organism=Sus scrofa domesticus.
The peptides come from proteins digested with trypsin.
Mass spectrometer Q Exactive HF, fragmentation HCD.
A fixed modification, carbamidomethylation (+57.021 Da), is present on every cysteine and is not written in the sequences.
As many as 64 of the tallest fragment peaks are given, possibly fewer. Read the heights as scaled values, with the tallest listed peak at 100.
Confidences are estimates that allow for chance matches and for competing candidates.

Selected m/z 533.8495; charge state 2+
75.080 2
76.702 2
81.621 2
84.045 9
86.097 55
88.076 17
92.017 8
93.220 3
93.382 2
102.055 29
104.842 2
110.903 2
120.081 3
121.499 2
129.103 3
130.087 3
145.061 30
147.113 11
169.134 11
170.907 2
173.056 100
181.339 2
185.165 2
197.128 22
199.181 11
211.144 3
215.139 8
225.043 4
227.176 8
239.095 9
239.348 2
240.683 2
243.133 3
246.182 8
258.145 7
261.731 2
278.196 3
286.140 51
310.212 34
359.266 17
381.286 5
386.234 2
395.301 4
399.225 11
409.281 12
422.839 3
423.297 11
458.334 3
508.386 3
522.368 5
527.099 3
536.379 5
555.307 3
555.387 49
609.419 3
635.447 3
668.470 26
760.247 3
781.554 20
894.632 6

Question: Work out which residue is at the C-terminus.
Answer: Lysine, written K.

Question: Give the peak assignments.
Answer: 147.113 y1, 246.182 y2, 359.266 y3, 458.334 y4, 555.387 y5, 278.196 y5^2+, 668.470 y6, 781.554 y7, 894.632 y8, 173.056 b1, 286.140 b2, 399.225 b3, 129.103 y1-18, 130.087 y1-17, 145.061 a1, 258.145 a2, 169.134 int(PV-28), 197.128 int(PV), 199.181 int(LL-28), 211.144 int(LP), 227.176 int(LL), 310.212 int(LPV), 409.281 int(PVLV), 423.297 int(LLPV), 84.045 E-18 immonium, 86.097 L/I immonium, 102.055 E immonium

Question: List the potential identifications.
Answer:
#1 (carb)-ELLLPVLVK [0.90]

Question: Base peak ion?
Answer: m/z 173.056 is identified as b1, representing the first residue (E), charge 1+.